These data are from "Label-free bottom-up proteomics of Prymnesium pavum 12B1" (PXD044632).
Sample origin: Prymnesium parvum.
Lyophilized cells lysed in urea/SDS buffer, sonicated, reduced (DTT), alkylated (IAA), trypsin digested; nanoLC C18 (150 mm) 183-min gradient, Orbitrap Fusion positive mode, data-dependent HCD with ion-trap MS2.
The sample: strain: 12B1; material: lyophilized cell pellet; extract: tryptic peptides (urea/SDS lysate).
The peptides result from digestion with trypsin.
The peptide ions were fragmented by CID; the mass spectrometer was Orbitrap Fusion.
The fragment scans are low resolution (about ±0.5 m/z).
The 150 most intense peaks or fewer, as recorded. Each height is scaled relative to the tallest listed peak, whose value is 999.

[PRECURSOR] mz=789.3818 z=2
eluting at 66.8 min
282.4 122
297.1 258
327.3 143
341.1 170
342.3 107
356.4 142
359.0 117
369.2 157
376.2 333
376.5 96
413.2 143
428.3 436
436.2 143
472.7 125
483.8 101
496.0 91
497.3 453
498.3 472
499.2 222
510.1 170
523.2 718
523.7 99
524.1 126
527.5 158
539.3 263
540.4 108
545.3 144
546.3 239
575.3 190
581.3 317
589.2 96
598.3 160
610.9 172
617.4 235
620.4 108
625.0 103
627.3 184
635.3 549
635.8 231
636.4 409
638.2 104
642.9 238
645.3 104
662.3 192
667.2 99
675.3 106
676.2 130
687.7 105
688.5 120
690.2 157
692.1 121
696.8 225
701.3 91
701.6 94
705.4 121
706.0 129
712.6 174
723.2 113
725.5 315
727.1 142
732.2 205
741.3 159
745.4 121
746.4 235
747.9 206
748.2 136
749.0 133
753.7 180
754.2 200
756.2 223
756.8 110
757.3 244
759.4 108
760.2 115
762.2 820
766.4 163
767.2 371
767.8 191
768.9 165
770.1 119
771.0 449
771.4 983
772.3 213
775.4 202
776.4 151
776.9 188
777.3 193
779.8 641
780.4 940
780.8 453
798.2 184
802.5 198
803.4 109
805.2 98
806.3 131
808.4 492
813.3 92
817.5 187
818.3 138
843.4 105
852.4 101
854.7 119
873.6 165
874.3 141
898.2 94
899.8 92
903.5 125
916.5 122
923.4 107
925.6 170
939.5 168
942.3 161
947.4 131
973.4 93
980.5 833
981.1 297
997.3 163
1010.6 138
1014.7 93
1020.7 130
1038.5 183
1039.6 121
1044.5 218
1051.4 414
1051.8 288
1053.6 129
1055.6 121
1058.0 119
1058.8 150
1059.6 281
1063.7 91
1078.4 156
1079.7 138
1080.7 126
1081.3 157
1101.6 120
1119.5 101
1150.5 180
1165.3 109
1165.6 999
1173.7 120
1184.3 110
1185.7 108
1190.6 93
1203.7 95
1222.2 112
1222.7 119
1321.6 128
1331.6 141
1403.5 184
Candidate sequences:
1. ANAGVNAGDTALFSNR: very strong, 99%
Elemental formula: C65H104N22O24
Calculated mass: 1576.7594 Da
Error: -6.5 ppm
Share of listed intensity explained: 22%
Protein match: Calpain catalytic domain-containing protein (AB1Y20_000855, A0AB34K974)
Position in protein: 590-605
Observed mass: 1576.749 Da
Order not shown by the fragments: A1-A3, G4-V5, T10-A11, S14-N15
Interpreted peaks: 297.1 -> b4-NH3, 376.2 -> y3, 413.2 -> b5, 523.2 -> y4, 581.3 -> b7-NH3, 598.3 -> b7, 780.4 -> parent-H2O++, 808.4 -> y7, 923.4 -> y8, 942.3 -> b11, 980.5 -> y9, 1038.5 -> b12-NH3, 1039.6 -> b12-NH3 13C, 1051.4 -> y10, 1055.6 -> b12, 1165.6 -> y11, 1321.6 -> y13, 1403.5 -> b15